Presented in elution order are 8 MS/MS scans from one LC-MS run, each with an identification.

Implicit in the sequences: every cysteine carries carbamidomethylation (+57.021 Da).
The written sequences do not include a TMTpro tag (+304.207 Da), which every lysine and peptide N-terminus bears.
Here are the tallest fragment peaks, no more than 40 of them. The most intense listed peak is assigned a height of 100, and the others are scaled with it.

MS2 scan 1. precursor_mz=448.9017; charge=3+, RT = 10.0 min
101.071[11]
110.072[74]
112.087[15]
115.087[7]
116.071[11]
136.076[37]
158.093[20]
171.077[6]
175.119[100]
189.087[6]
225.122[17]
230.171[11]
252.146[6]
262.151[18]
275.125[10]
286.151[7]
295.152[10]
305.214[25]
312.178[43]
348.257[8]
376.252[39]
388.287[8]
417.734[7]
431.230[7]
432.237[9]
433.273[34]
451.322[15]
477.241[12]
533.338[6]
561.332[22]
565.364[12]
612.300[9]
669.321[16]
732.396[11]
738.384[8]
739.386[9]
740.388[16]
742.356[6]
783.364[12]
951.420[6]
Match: AGQNGYHHR with an M+1 precursor, near certain
Assignments: y1 (175.12); y2 (312.18); y3^2+ (225.12); y4 (612.30); y5 (669.32); y6 (783.36); b1 (376.25); b2 (433.27); b3 (561.33); b5 (732.40); y1-17 (158.09); y2-17 (295.15); y8-17 (951.42); a1 (348.26); a3 (533.34); int HH (275.13); Q immonium (101.07); H immonium (110.07); R-17 immonium (112.09); Y immonium (136.08); intact tag (305.21)

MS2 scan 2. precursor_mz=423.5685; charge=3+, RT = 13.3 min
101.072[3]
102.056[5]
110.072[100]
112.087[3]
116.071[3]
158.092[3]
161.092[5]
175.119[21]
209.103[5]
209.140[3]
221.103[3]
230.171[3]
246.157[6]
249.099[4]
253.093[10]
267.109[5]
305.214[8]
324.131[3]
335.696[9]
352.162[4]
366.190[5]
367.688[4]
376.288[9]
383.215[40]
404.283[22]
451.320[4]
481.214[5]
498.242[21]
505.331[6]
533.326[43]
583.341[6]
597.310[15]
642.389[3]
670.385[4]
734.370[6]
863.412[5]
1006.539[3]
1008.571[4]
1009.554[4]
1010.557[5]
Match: VEHVDHAR with an M+2 precursor, near certain
Assignments: y1 (175.12); y2 (246.16); y3 (383.22); y4 (498.24); y5 (597.31); y6 (734.37); y6^2+ (367.69); y7 (863.41); b1 (404.28); b2 (533.33); b3 (670.39); b3^2+ (335.70); y1-17 (158.09); y3-17 (366.19); y4-17 (481.21); a1 (376.29); a2 (505.33); a3 (642.39); int HA (209.10); int EH-18 (249.10); int DH (253.09); int EH (267.11); int DHA (324.13); int HVD (352.16); E immonium (102.06); H immonium (110.07); R-17 immonium (112.09); intact tag (305.21)

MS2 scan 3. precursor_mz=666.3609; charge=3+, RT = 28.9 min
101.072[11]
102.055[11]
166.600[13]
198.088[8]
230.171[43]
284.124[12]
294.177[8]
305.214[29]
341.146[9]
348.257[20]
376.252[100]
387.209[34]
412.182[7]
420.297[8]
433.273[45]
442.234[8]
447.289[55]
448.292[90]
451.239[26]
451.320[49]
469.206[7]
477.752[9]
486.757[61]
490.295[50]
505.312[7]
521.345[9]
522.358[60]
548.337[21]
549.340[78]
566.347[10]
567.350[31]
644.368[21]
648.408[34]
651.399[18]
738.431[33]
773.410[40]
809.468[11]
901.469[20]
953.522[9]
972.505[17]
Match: QGPGEQAAGSASEAK with an M+1 precursor, near certain
Assignments: y1 (451.32); y2 (522.36); y3 (651.40); y4 (738.43); y5 (809.47); y7 (953.52); b1 (433.27); b2 (490.30); b4 (644.37); b5 (773.41); b6 (901.47); b7 (972.51); int PGE (284.12); int GPGE (341.15); int PGEQ (412.18); Q immonium (101.07); E immonium (102.06); intact tag (305.21)

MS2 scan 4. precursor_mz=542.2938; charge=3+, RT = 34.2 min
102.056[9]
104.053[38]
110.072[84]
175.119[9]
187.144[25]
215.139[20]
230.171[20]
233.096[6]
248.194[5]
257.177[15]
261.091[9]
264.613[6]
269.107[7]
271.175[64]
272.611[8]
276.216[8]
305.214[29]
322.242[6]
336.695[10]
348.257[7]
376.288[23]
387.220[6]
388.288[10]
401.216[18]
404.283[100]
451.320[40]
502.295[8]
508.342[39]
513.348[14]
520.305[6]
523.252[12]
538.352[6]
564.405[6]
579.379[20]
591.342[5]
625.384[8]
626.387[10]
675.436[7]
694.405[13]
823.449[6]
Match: VHMEEDAGK with an M+1 precursor, near certain
Species: Arabidopsis thaliana
Assignments: y1 (451.32); y2 (508.34); y3 (579.38); y4 (694.41); y5 (823.45); b1 (404.28); b2^2+ (271.18); b3^2+ (336.70); b4^2+ (401.22); b6^2+ (523.25); a1 (376.29); a2 (513.35); int ME-28 (233.10); int ME (261.09); int HM (269.11); E immonium (102.06); M immonium (104.05); H immonium (110.07); intact tag (305.21)

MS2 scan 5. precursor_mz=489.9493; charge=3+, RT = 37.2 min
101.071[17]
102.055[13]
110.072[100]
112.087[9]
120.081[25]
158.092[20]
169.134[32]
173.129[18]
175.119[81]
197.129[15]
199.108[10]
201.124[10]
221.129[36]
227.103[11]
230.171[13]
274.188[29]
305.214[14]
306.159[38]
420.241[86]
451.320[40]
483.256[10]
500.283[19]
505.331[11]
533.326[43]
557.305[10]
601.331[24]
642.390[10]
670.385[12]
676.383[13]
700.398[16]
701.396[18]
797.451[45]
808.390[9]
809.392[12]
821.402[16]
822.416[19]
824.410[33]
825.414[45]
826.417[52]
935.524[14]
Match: DIHPVTPEVR with an M+1 precursor, near certain
Assignments: y1 (175.12); y2 (274.19); y4 (500.28); y5 (601.33); y6 (700.40); y7 (797.45); b1 (420.24); b2 (533.33); b3 (670.39); y1-17 (158.09); y4-17 (483.26); a2 (505.33); a3 (642.39); int PV-28 (169.13); int VT-28 (173.13); int PV (197.13); int TP (199.11); int VT (201.12); int PE (227.10); E immonium (102.06); H immonium (110.07); R-17 immonium (112.09); intact tag (305.21); y6 13C (701.40)

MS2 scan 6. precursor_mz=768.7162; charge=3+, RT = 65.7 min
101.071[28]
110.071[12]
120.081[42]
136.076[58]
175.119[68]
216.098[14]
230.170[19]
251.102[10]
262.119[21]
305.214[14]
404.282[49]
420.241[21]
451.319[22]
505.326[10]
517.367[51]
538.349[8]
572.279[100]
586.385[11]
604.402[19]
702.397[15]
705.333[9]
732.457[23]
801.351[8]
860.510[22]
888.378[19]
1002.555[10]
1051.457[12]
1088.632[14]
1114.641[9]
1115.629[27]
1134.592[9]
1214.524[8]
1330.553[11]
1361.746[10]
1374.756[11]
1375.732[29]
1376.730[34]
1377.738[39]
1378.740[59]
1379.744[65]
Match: VLSQQIDYYSNDPNADR with an M+2 precursor, near certain
Species: Arabidopsis thaliana
Assignments: y1 (175.12); y5 (572.28); y7 (801.35); y8 (888.38); y9 (1051.46); y10 (1214.52); b1 (404.28); b2 (517.37); b3 (604.40); b4 (732.46); b5 (860.51); b7 (1088.63); b3-18 (586.39); int SQ (216.10); int YS (251.10); Q immonium (101.07); Y immonium (136.08); intact tag (305.21)

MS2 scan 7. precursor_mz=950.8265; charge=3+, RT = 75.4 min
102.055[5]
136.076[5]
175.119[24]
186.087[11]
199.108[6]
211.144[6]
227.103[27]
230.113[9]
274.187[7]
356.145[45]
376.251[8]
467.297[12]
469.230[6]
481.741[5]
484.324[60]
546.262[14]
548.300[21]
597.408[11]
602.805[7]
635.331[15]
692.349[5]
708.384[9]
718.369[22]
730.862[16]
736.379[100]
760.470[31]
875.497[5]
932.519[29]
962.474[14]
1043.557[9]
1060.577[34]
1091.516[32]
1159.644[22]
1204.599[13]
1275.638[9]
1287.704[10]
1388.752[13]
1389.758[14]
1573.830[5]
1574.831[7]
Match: AGDSTPEELANATQVQGDYLPIVR with an M+2 precursor, near certain
Assignments: y1 (175.12); y2 (274.19); y4 (484.32); y5 (597.41); y6 (760.47); y7 (875.50); y8 (932.52); y9 (1060.58); y10 (1159.64); y11 (1287.70); y12 (1388.75); y14 (1573.83); b1 (376.25); b3 (548.30); b4 (635.33); b5 (736.38); b7 (962.47); b8 (1091.52); b9 (1204.60); b10 (1275.64); y4-17 (467.30); y9-17 (1043.56); b5-18 (718.37); a5 (708.38); int AN (186.09); int TP (199.11); int LP (211.14); int PE (227.10); int TQ (230.11); int PEE (356.15); int PEEL (469.23); E immonium (102.06); Y immonium (136.08); y12 13C (1389.76); y14 13C (1574.83)

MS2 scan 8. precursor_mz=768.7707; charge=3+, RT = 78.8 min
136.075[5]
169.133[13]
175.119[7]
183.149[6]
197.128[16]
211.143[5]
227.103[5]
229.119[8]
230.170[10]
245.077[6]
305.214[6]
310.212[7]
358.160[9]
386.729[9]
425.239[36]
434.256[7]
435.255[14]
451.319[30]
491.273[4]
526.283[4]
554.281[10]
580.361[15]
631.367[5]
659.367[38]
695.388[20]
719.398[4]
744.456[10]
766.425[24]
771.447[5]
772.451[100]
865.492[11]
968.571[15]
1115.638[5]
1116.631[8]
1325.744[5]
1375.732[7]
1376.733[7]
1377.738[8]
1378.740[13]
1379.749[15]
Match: EGPALPVLDEIVADEK with an M+1 precursor, near certain
Species: Arabidopsis thaliana
Assignments: y1 (451.32); y2 (580.36); y3 (695.39); y4 (766.43); y5 (865.49); b1 (434.26); b2 (491.27); b4 (659.37); b5 (772.45); b7 (968.57); a4 (631.37); a5 (744.46); int PV-28 (169.13); int LP-28 (183.15); int PV (197.13); int LP (211.14); int LD (229.12); int DE (245.08); int LPV (310.21); int LDE (358.16); int PVLD (425.24); int PVLDE (554.28); intact tag (305.21)

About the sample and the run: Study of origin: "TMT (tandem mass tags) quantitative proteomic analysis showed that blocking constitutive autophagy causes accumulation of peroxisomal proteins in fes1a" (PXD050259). Origin (species): Arabidopsis thaliana. Sample details: material: seedlings; medium: MS solid medium. Enzyme used for proteolysis: trypsin. Instrument used: Q Exactive HF. Fragmentation used: HCD.